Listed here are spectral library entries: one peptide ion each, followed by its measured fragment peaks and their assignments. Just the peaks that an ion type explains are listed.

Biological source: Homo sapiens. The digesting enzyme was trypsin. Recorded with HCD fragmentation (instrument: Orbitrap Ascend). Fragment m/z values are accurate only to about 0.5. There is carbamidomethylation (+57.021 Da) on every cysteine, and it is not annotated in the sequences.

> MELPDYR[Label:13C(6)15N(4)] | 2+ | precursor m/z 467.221
136.04 (19) "immonium Y"
185.09 (25) "y1"
233.04 (37) "a2"
261.04 (46) "b2"
348.15 (100) "y2"
560.24 (60) "y4"
673.44 (45) "y5"
802.44 (19) "y6"
Posterior probability: 0.99

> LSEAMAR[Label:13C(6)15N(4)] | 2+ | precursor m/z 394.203
167.10 (19) "y1-H2O"
173.11 (13) "a2"
183.06 (7) "b2-H2O"
185.09 (25) "y1"
201.11 (12) "b2"
238.18 (9) "y2-H2O"
256.06 (9) "y2"
330.17 (6) "b3"
369.15 (8) "y3-H2O"
385.26 (8) "precursor-H2O++"
387.19 (11) "y3"
458.22 (48) "y4"
569.29 (10) "y5-H2O"
587.31 (55) "y5"
674.39 (100) "y6"
Posterior probability: 0.99

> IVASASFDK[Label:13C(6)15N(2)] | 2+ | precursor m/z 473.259
120.05 (23) "immonium F"
155.21 (17) "y1"
185.14 (67) "a2"
213.17 (20) "b2"
270.11 (21) "y2"
288.17 (22) "y5++"
417.20 (17) "y3"
442.25 (28) "b5"
464.26 (16) "precursor-H2O++"
662.36 (21) "y6"
733.44 (100) "y7"
832.40 (25) "y8"
Posterior probability: 0.99

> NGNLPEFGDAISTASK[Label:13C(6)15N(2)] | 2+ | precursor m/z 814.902
172.02 (23) "b2"
242.07 (12) "y2"
258.17 (21) "a3"
267.99 (15) "b3-H2O"
286.08 (30) "b3"
399.07 (31) "b4"
400.17 (11) "b4 M+1"
501.28 (20) "y5"
615.74 (16) "y12++"
772.40 (14) "b7"
805.74 (20) "precursor-H2O++"
829.54 (41) "b8"
857.41 (17) "y9"
1004.42 (11) "y10"
1230.57 (100) "y12"
1231.59 (11) "y12 M+1"
Posterior probability: 0.99